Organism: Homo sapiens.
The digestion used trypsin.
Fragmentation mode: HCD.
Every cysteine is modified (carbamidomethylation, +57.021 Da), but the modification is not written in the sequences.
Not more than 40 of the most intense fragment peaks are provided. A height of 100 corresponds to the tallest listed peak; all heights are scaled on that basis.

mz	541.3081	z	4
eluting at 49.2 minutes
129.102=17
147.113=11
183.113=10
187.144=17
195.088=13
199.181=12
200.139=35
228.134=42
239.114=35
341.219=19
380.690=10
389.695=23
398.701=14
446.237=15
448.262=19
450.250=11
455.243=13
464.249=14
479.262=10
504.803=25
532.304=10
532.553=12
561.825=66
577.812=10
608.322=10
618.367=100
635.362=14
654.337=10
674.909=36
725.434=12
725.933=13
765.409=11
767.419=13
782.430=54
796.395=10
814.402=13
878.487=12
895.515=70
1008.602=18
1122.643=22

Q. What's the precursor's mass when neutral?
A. By the relation M = (m/z − 1.00728) × 4, M is 2161.203 Da.

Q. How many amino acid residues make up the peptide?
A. It contains 19 residues.

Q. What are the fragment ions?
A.
147.113 y1+
479.262 y4+
635.362 y5+
782.430 y6+
895.515 y7+
448.262 y7++
1008.602 y8+
504.803 y8++
1122.643 y9+
561.825 y9++
618.367 y10++
674.909 y11++
725.434 y12++
239.114 b2+
814.402 b8+
464.249 b9++
577.812 b11++
129.102 y1-H2O+
765.409 y6-NH3+
878.487 y7-NH3+
450.250 b4-H2O+
796.395 b8-H2O+
398.701 b8-H2O++
455.243 b9-H2O++
200.139 int. LN-CO
228.134 int. LN
341.219 int. LLN
725.933 y12++ iso1

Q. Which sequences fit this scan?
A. THKTASSTLLNILFRFGQK (confident, 99%)

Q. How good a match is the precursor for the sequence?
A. The deviation from the calculated m/z of 541.3075 is +1.2 ppm.

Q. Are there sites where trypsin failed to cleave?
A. The peptide has 2, after K3 and R15.